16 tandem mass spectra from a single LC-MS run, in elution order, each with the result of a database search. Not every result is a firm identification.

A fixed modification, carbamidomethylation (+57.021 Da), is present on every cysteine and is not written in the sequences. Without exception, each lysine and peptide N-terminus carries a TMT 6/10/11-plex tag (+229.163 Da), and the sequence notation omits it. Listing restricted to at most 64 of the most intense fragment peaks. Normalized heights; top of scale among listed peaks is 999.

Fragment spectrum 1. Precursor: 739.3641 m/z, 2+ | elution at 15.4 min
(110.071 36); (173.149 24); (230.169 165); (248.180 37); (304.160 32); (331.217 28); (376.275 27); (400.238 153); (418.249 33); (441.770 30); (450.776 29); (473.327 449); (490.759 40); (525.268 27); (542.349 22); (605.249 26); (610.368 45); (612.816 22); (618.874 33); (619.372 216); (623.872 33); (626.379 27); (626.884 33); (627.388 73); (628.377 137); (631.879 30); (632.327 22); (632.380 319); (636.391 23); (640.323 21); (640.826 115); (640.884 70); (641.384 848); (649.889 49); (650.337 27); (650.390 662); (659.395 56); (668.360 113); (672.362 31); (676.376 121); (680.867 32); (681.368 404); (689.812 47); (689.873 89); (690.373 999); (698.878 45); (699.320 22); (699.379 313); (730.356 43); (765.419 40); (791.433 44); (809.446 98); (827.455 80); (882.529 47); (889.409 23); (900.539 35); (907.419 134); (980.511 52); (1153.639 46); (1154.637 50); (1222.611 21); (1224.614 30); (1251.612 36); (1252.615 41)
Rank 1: TS(+79.97)PRSS(+79.97)PK
ID confidence: confident, 98%
Monoisotopic mass: 1476.7145 Da
Precursor error: -0.5 ppm
Share of listed intensity explained: 32%
Residues the ladder does not order: P3-S5
Annotation:
  230.169 intact tag
  331.217 b1
  376.275 y1
  400.238 b2-H3PO4
  441.770 y6-H3PO4++
  473.327 y2
  490.759 y6++
  525.268 y7-H3PO4++
  542.349 y3-H3PO4
  640.323 y3
  690.373 parent-H3PO4++
  730.356 parent-H2O++
  882.529 y6-H3PO4
  907.419 b6-H3PO4
  980.511 y6

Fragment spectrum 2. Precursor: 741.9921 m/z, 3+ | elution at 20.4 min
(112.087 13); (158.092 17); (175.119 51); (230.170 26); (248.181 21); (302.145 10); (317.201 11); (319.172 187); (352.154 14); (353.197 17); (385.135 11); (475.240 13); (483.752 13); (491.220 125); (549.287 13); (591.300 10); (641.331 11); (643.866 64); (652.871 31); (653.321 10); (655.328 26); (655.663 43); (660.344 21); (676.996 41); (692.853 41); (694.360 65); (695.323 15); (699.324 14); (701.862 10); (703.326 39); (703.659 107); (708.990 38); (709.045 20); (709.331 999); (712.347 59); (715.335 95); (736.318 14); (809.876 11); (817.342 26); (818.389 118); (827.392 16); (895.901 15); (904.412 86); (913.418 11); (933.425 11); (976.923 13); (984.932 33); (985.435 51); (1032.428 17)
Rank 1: SYS(+79.97)RFNQSQNPDGDGSR
ID confidence: fairly confident, 90%
Lower-ranked matches: S(+79.97)YSRFNQSQNPDGDGSR (doubtful, 5%)
The peaks do not settle the modification site.
Monoisotopic mass: 2222.9545 Da
Precursor error: -0.0 ppm
Share of listed intensity explained: 68%
Residues the ladder does not order: Y2-Q7, S8-Q9, P11-D12, G13-D14, G15-S16
Annotation under the best match:
  112.087 Imm-R-NH3
  158.092 y1-NH3
  175.119 y1
  230.170 intact tag
  302.145 y3-NH3
  317.201 b1
  319.172 y3
  352.154 y7++
  353.197 b4-H3PO4++
  385.135 internal-PDGD
  483.752 b6-H3PO4++
  491.220 y5
  549.287 b3-H3PO4
  591.300 b8-H3PO4++
  655.328 b9-H3PO4++
  709.331 parent-H3PO4+++
  712.347 b10-H3PO4++
  736.318 parent-NH3+++
  817.342 y8
  818.389 b12-H3PO4++
  904.412 b14-H3PO4++
  1032.428 y10

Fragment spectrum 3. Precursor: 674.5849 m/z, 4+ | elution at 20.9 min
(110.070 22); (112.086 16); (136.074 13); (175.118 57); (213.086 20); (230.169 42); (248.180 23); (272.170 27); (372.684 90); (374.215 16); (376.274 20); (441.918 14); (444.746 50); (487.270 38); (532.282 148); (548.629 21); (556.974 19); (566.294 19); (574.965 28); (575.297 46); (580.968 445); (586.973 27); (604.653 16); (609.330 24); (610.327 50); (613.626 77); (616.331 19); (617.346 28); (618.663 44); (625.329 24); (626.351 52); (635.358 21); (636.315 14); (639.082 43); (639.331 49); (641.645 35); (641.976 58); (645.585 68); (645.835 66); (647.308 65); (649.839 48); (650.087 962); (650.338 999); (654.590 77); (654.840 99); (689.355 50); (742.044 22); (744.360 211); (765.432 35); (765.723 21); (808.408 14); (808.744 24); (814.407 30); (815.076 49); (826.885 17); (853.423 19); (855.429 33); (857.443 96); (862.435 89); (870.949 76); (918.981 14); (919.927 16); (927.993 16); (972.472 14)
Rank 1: THTYRPLS(+79.97)RNTSDIPDSAAQR
ID confidence: tentative, 45%
Lower-ranked matches: THTYRPLSRNTS(+79.97)DIPDSAAQR (doubtful, 25%); THTYRPLSRNT(+79.97)SDIPDSAAQR (doubtful, 15%)
The peaks do not settle the modification site.
Annotation under the best match:
  110.070 Imm-H
  112.086 Imm-R-NH3
  136.074 Imm-Y
  175.118 y1
  213.086 internal-PD
  230.169 intact tag
  372.684 y7++
  374.215 y3
  444.746 b5++
  532.282 y5
  613.626 b13+++
  647.308 y6
  650.087 parent-H3PO4++++
  650.338 parent-H3PO4++++ iso1
  744.360 y7
  853.423 b12-H2O++
  855.429 y16-H3PO4++
  857.443 y8
  870.949 b13-H3PO4++
  972.472 y9

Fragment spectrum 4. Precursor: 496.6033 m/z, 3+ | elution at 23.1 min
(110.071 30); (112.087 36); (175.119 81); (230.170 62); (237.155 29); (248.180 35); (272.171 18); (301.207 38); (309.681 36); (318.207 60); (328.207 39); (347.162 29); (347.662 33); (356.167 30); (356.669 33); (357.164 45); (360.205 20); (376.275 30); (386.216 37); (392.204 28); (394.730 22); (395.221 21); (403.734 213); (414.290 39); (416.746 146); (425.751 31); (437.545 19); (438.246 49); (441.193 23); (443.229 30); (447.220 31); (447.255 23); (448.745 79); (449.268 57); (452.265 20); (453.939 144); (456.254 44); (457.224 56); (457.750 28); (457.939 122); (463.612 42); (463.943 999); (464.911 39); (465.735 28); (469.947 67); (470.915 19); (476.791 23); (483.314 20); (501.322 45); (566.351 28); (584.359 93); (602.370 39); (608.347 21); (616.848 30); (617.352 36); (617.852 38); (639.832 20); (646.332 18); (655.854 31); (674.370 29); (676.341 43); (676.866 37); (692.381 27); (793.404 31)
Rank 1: ALST(+79.97)PPRPPSR
ID confidence: leaning, 80%
Lower-ranked matches: ALSTPPRPPS(+79.97)R (doubtful, 15%)
The peaks do not settle the modification site.
Annotation under the best match:
  112.087 Imm-R-NH3
  175.119 y1
  230.170 intact tag
  301.207 b1
  394.730 y7-H2O++
  395.221 y7-NH3++
  403.734 y7++
  414.290 b2
  438.246 y4-H2O
  456.254 y4
  463.943 parent-H3PO4+++
  483.314 b3-H2O
  501.322 b3
  584.359 b4-H3PO4
  692.381 y6-NH3

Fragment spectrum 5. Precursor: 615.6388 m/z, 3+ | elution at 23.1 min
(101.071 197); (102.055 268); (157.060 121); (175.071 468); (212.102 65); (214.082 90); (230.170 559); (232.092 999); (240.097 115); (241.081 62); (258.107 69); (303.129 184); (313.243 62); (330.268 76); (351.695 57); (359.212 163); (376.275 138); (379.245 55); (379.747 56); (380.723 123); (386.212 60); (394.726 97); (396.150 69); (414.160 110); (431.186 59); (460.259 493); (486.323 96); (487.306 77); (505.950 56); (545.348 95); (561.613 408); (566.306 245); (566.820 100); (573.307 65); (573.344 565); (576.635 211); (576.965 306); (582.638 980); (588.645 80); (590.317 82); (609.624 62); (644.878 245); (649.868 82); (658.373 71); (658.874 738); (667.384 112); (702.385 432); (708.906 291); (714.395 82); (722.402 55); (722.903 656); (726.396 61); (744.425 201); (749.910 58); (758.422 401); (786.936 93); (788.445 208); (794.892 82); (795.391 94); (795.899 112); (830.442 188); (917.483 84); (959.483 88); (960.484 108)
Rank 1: ETIEQEKQAGS(+79.97)S
ID confidence: tentative, 55%
Lower-ranked matches: ETIEQEKQAGSS(+79.97) (tentative, 45%)
The peaks do not settle the modification site.
Annotation under the best match:
  101.071 Imm-Q
  102.055 Imm-E
  175.071 y2-H3PO4
  230.170 intact tag
  232.092 y3-H3PO4
  240.097 internal-EQ-H2O
  258.107 internal-EQ
  303.129 y4-H3PO4
  359.212 b1
  394.726 y6-H3PO4++
  431.186 y5-H3PO4
  460.259 b2
  486.323 internal-KQ
  487.306 internal-EK
  545.348 a3
  573.344 b3
  649.868 b7-H2O++
  658.874 b7++
  702.385 b4
  714.395 b8-NH3++
  722.903 b8++
  749.910 b9-NH3++
  758.422 b9++
  786.936 b10++
  788.445 y6-H3PO4
  830.442 b5
  917.483 y7-H3PO4
  959.483 b6

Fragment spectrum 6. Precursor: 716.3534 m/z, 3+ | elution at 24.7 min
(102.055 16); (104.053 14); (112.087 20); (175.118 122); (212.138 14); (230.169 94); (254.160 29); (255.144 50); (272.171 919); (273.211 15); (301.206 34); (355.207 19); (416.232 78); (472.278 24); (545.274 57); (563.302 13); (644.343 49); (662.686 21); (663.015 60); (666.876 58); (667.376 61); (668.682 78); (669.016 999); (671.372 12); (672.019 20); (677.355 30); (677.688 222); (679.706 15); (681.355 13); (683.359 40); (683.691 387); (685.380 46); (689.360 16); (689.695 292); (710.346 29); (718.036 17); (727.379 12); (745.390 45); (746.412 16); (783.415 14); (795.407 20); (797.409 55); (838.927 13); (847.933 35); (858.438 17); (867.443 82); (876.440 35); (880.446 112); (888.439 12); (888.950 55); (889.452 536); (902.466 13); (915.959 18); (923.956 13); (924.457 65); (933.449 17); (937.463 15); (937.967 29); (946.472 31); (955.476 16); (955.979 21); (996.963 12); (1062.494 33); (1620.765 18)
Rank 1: ADEVTMGESSKTT(+79.97)PR
ID confidence: confident, 98%
Monoisotopic mass: 2146.0383 Da
Precursor error: +0.0 ppm
Share of listed intensity explained: 50%
Residues the ladder does not order: M6-G7, S9-K11
Annotation:
  102.055 Imm-E
  104.053 Imm-M
  112.087 Imm-R-NH3
  175.118 y1
  230.169 intact tag
  254.160 y2-H2O
  255.144 y2-NH3
  272.171 y2
  273.211 a1
  301.206 b1
  355.207 y3-H3PO4
  416.232 b2
  545.274 b3
  644.343 b4
  683.691 parent-H3PO4+++
  710.346 parent-H2O+++
  727.379 b5-H2O
  745.390 b5
  797.409 b11++
  838.927 b12-H2O++
  847.933 b12++
  889.452 b13-H3PO4++
  933.449 b7
  1062.494 b8

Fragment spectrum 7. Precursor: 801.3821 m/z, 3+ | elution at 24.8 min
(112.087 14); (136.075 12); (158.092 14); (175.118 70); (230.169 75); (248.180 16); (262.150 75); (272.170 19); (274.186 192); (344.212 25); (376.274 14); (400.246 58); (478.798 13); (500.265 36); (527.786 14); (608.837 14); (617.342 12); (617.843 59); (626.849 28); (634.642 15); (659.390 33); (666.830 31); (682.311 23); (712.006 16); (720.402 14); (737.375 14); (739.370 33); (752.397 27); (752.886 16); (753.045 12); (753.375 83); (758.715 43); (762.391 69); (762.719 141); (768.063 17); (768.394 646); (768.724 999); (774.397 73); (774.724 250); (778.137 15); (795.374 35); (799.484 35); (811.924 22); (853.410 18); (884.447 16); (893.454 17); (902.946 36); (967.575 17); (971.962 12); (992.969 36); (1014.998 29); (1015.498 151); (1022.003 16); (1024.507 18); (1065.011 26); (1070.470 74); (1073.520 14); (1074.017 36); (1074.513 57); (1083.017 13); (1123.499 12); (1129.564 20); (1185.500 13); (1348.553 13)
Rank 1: NS(+79.97)SVKYDASTEYQESR
ID confidence: tentative, 55%
Lower-ranked matches: NSS(+79.97)VKYDASTEYQESR (tentative, 45%)
The peaks do not settle the modification site.
Annotation under the best match:
  112.087 Imm-R-NH3
  136.075 Imm-Y
  158.092 y1-NH3
  175.118 y1
  230.169 intact tag
  262.150 y2
  344.212 b1
  478.798 b5-H3PO4++
  500.265 b3-H3PO4
  527.786 b5++
  617.843 b7-H3PO4++
  666.830 b7++
  682.311 y5
  768.724 parent-H3PO4+++
  795.374 parent-H2O+++
  811.924 b11-H3PO4++
  853.410 y12++
  893.454 b12-H3PO4++
  902.946 y13++
  1022.003 b14-H3PO4++
  1070.470 y9
  1185.500 y10
  1348.553 y11

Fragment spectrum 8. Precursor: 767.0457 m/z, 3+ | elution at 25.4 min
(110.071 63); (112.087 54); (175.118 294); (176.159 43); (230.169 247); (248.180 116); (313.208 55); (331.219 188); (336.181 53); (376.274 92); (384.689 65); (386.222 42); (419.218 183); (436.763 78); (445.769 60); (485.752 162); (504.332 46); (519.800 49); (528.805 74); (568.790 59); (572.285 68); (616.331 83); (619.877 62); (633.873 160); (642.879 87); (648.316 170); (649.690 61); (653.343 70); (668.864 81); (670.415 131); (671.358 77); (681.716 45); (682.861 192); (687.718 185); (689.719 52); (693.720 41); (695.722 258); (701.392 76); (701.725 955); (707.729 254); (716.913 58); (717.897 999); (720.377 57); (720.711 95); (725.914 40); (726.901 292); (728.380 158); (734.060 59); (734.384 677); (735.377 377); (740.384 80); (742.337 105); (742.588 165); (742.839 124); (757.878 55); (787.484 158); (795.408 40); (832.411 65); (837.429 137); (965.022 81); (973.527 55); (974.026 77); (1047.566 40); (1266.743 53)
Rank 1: S(+79.97)SKEPSPIPS(+79.97)PGADRR
ID confidence: tentative, 60%
Lower-ranked matches: SS(+79.97)KEPSPIPS(+79.97)PGADRR (doubtful, 35%)
The peaks do not settle the modification site.
Annotation under the best match:
  112.087 Imm-R-NH3
  175.118 y1
  230.169 intact tag
  313.208 y2-H2O
  331.219 y2
  336.181 y6++
  386.222 b2-H3PO4
  419.218 y8-H3PO4++
  436.763 b4-H3PO4++
  485.752 b4++
  528.805 b6-H3PO4++
  568.790 b6-H2O++
  616.331 y12-H3PO4++
  633.873 b8-H3PO4++
  653.343 y6-H2O
  671.358 y6
  682.861 b8++
  734.384 parent-H3PO4+++
  837.429 y8-H3PO4
  1047.566 y10-H3PO4
  1266.743 b8-H3PO4

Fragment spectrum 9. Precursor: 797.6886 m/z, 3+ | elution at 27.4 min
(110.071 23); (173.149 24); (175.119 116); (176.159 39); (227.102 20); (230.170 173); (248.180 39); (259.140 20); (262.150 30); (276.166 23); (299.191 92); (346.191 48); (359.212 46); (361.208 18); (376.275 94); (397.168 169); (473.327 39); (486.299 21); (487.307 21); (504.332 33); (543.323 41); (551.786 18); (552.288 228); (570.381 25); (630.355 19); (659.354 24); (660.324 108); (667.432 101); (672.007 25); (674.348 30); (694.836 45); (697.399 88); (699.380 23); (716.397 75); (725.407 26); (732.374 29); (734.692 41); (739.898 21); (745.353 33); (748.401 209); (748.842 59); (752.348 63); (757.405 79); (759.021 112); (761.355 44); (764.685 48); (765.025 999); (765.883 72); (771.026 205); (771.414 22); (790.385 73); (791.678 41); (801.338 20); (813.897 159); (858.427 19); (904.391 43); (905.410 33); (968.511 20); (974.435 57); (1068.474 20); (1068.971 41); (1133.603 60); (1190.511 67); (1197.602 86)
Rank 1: MSSRPSLDTDS(+79.97)DCSGPITR
ID confidence: confident, 98%
Monoisotopic mass: 2390.0446 Da
Precursor error: -0.3 ppm
Share of listed intensity explained: 49%
Residues the ladder does not order: S2-R4, P5-D8, T9-D10, P16-I17
Annotation:
  175.119 y1
  230.170 intact tag
  259.140 y2-NH3
  276.166 y2
  346.191 b4++
  361.208 b1
  486.299 y4
  543.323 y5
  552.288 b8++
  630.355 y6
  660.324 b10++
  674.348 b4-NH3
  694.836 b11-H3PO4++
  752.348 b12-H3PO4++
  765.025 parent-H3PO4+++
  790.385 y7
  791.678 parent-H2O+++
  801.338 b12++
  858.427 b6-NH3
  904.391 b15-H3PO4++
  905.410 y8
  974.435 y9-H3PO4
  1190.511 y11-H3PO4

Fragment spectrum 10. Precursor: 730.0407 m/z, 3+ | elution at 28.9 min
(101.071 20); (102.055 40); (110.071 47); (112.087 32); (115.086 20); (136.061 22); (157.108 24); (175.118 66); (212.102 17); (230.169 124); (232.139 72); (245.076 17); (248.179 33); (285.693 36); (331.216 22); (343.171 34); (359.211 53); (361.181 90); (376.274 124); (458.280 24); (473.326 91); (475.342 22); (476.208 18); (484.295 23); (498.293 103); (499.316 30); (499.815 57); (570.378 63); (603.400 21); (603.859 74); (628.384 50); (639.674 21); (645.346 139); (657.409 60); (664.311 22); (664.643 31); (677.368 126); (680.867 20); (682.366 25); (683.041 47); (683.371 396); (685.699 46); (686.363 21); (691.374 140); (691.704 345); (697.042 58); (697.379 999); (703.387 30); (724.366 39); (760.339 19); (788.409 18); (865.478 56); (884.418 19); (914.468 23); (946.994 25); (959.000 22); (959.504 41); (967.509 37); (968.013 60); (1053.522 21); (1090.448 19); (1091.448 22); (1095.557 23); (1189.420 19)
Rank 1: EVGLPNRPPSLS(+79.97)RDEGR
ID confidence: tentative, 55%
Lower-ranked matches: EVGLPNRPPS(+79.97)LSRDEGR (tentative, 45%)
The peaks do not settle the modification site.
Annotation under the best match:
  102.055 Imm-E
  112.087 Imm-R-NH3
  157.108 y1-H2O
  175.118 y1
  230.169 intact tag
  232.139 y2
  331.216 a1
  343.171 y3-H2O
  359.211 b1
  361.181 y3
  458.280 b2
  476.208 y4
  498.293 b7++
  628.384 b4
  697.379 parent-H3PO4+++
  724.366 parent-NH3+++
  865.478 b14-H3PO4++
  914.468 b14++
  1095.557 y10-H3PO4

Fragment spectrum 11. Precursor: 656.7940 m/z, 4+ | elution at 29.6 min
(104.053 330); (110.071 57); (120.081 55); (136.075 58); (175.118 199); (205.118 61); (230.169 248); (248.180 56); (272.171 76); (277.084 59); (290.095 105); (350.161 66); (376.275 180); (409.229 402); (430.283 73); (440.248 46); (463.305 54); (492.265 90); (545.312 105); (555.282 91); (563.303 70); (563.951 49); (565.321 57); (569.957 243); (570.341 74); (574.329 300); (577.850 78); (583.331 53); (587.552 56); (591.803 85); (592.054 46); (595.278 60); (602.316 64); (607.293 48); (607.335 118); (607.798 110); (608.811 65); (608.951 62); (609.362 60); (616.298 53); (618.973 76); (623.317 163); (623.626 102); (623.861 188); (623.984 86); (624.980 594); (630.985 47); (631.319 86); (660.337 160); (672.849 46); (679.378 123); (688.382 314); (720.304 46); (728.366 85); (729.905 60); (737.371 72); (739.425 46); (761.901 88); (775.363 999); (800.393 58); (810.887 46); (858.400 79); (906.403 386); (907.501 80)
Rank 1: SIDDDMM(+15.99)EVKS(+79.97)GTAT(+79.97)PHR
ID confidence: leaning, 65%
Lower-ranked matches: SIDDDMM(+15.99)EVKSGT(+79.97)AT(+79.97)PHR (doubtful, 35%)
The peaks do not settle the modification site.
Annotation under the best match:
  104.053 Imm-M
  110.071 Imm-H
  175.118 y1
  205.118 y3++
  230.169 intact tag
  409.229 y3
  430.283 b2
  492.265 y4-H3PO4
  545.312 b3
  563.303 y5-H3PO4
  623.317 y9-H3PO4++
  660.337 b4
  672.849 y10-H3PO4++
  737.371 y11-H3PO4++
  775.363 b5
  810.887 y12-H3PO4++
  906.403 b6

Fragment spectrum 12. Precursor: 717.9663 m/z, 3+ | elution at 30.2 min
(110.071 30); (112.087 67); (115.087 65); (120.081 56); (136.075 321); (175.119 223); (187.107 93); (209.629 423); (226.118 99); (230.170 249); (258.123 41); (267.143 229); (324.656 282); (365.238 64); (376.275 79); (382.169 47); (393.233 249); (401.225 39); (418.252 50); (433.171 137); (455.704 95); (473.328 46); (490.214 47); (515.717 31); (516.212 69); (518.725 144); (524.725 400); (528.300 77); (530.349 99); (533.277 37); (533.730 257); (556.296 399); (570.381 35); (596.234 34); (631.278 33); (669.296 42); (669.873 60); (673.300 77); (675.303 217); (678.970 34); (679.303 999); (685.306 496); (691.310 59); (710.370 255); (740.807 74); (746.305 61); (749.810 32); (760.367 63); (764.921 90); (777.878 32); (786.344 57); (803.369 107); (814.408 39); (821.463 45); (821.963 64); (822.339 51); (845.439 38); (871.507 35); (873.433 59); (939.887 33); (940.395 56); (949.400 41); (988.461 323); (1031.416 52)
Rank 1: YYPGYDSS(+79.97)FDDDSRR
ID confidence: fairly confident, 90%
Lower-ranked matches: YYPGYDS(+79.97)SFDDDSRR (doubtful, 10%)
The peaks do not settle the modification site.
Monoisotopic mass: 2150.8785 Da
Precursor error: -0.7 ppm
Share of listed intensity explained: 57%
Residues the ladder does not order: P3-G4, S7-S8, S13-R14
Annotation under the best match:
  112.087 Imm-R-NH3
  120.081 Imm-F
  136.075 Imm-Y
  175.119 y1
  209.629 y3++
  230.170 intact tag
  267.143 y4++
  324.656 y5++
  365.238 a1
  382.169 y6++
  393.233 b1
  401.225 y3-NH3
  418.252 y3
  433.171 internal-PGYD
  455.704 y7++
  490.214 y8-H3PO4++
  528.300 a2
  533.277 y4
  533.730 y9-H3PO4++
  556.296 b2
  631.278 y5-NH3
  685.306 parent-H3PO4+++
  710.370 b4
  746.305 y6-NH3
  749.810 y13-H3PO4++
  845.439 a5
  873.433 b5
  940.395 b14-H3PO4++
  988.461 b6

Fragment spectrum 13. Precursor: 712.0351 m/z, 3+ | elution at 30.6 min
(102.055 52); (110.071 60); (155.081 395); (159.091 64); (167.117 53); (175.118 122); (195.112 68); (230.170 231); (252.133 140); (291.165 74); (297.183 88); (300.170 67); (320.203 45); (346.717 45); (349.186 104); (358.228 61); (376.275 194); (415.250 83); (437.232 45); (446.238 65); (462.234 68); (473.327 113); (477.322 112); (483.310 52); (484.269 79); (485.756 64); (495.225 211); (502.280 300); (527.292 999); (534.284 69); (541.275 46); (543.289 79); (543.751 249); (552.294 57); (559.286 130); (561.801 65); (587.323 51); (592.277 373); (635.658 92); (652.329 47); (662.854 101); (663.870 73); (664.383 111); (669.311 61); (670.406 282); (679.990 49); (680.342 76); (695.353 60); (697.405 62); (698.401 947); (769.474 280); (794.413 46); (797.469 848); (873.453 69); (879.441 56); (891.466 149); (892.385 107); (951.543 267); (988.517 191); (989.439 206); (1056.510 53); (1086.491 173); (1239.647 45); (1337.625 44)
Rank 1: GQSPVVPGPPPPST(+79.97)PPSAR
ID confidence: leaning, 80%
Lower-ranked matches: GQSPVVPGPPPPS(+79.97)TPPSAR (doubtful, 20%)
The peaks do not settle the modification site.
Annotation under the best match:
  155.081 internal-PG
  167.117 internal-PP-CO
  175.118 y1
  195.112 internal-PP
  230.170 intact tag
  252.133 internal-PGP
  349.186 y7-H3PO4++
  415.250 b2
  446.238 y9-H3PO4++
  484.269 b3-H2O
  495.225 y9++
  502.280 b3
  527.292 y5
  543.289 y11-H3PO4++
  543.751 y10++
  592.277 y11++
  669.311 y13++
  670.406 a5
  698.401 b5
  769.474 a6
  794.413 y8-H3PO4
  797.469 b6
  891.466 y9-H3PO4
  892.385 y8
  951.543 b8
  988.517 y10-H3PO4
  989.439 y9
  1086.491 y10
  1239.647 y13-H3PO4
  1337.625 y13

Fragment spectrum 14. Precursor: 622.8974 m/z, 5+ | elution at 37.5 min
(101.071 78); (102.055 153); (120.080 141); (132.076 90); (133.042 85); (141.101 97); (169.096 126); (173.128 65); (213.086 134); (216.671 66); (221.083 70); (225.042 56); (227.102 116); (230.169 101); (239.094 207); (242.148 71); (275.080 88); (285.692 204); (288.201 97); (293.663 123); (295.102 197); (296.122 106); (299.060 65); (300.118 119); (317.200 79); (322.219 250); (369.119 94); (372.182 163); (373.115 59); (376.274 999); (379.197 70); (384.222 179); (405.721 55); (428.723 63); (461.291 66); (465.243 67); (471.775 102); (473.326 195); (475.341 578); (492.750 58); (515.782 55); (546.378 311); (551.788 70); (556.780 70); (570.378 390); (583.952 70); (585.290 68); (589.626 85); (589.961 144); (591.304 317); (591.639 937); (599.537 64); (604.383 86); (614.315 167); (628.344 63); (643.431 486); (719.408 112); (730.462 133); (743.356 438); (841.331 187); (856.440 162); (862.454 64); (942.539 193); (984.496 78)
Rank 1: SPS(+79.97)MELQQGSNPESINCPDSPAVK
ID confidence: fairly confident, 90%
Lower-ranked matches: S(+79.97)PSMELQQGSNPESINCPDSPAVK (doubtful, 5%)
The peaks do not settle the modification site.
Monoisotopic mass: 3109.4503 Da
Precursor error: +0.1 ppm
Share of listed intensity explained: 52%
Residues the ladder does not order: P2-E5, L6-N16, P18-D19
Annotation under the best match:
  101.071 Imm-Q
  102.055 Imm-E
  133.042 Imm-C(cam)
  141.101 internal-PA-CO
  169.096 internal-PA
  213.086 internal-PD
  227.102 internal-PE
  230.169 intact tag
  242.148 internal-LQ
  275.080 internal-NC
  300.118 internal-PDS
  317.200 b1
  322.219 y4++
  373.115 internal-CPD
  376.274 y1
  471.775 y7++
  475.341 y2
  546.378 y3
  551.788 y8++
  614.315 b4-H3PO4
  643.431 y4
  730.462 y5
  743.356 b5-H3PO4
  841.331 b5
  856.440 b6-H3PO4
  942.539 y7
  984.496 b7-H3PO4

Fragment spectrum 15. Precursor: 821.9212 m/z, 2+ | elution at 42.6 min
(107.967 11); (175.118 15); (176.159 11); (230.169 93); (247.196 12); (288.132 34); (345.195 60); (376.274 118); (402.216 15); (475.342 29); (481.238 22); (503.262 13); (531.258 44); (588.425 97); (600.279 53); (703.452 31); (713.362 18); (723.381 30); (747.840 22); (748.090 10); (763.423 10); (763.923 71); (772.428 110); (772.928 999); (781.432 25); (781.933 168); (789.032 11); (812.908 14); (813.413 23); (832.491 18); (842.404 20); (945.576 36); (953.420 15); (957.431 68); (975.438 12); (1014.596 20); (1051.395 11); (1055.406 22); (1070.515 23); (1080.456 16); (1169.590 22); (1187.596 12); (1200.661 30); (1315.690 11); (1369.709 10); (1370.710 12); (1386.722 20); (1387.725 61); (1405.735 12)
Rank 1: DGES(+79.97)LEDLVK
ID confidence: confident, 99%
Monoisotopic mass: 1641.8268 Da
Precursor error: +0.6 ppm
Share of listed intensity explained: 71%
Residues the ladder does not order: none
Annotation:
  230.169 intact tag
  345.195 b1
  376.274 y1
  402.216 b2
  475.342 y2
  503.262 a3
  531.258 b3
  588.425 y3
  600.279 b4-H3PO4
  703.452 y4
  713.362 b5-H3PO4
  772.928 parent-H3PO4++
  812.908 parent-H2O++
  813.413 parent-H2O++ iso1
  832.491 y5
  842.404 b6-H3PO4
  945.576 y6
  957.431 b7-H3PO4
  1014.596 y7-H3PO4
  1055.406 b7
  1070.515 b8-H3PO4
  1169.590 b9-H3PO4
  1200.661 y9-H3PO4

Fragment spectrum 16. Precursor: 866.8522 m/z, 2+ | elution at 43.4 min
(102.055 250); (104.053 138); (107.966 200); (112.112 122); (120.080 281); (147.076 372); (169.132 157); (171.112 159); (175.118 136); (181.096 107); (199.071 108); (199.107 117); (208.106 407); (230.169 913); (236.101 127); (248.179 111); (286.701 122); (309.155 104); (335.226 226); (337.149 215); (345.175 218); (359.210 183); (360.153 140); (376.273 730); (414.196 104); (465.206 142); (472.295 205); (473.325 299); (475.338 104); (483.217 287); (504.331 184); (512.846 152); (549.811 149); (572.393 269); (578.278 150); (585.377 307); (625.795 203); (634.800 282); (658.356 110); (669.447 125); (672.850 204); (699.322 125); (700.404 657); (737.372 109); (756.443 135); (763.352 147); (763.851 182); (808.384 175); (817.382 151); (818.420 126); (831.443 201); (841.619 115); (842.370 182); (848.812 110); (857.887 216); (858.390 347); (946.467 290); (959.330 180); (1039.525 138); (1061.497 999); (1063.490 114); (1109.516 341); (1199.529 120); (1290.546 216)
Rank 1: ELLDMDDCS(+79.97)PTQ
ID confidence: confident, 99%
Monoisotopic mass: 1731.6936 Da
Precursor error: -2.1 ppm
Share of listed intensity explained: 35%
Residues the ladder does not order: C8-S9, P10-T11
Annotation:
  102.055 Imm-E
  104.053 Imm-M
  147.076 y1
  230.169 intact tag
  345.175 y3
  359.210 b1
  414.196 y4-H3PO4
  472.295 b2
  585.377 b3
  700.404 b4
  831.443 b5
  946.467 b6
  1061.497 b7
  1290.546 b9-H3PO4

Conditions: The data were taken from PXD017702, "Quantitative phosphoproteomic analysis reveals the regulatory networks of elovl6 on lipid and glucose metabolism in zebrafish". The sample was prepared from Danio rerio. The study asks how loss of the fatty acid elongase elovl6 rewires lipid and glucose metabolism in zebrafish liver. Livers of wild-type and elovl6 knockout fish (three fish pooled per sample, three samples per genotype) were analysed by transcriptomics, TMT proteomics and TMT phosphoproteomics. These runs are high-pH fractions of one TMT-labelled, phosphopeptide-enriched pool holding both genotypes. Sample conditions: material: liver; extract: IMAC phosphopeptide enrichment; tmt mix: wild type and elovl6 knockout livers. Proteolysis was carried out with trypsin. Instrument used: Q Exactive Plus. Fragmentation used: HCD.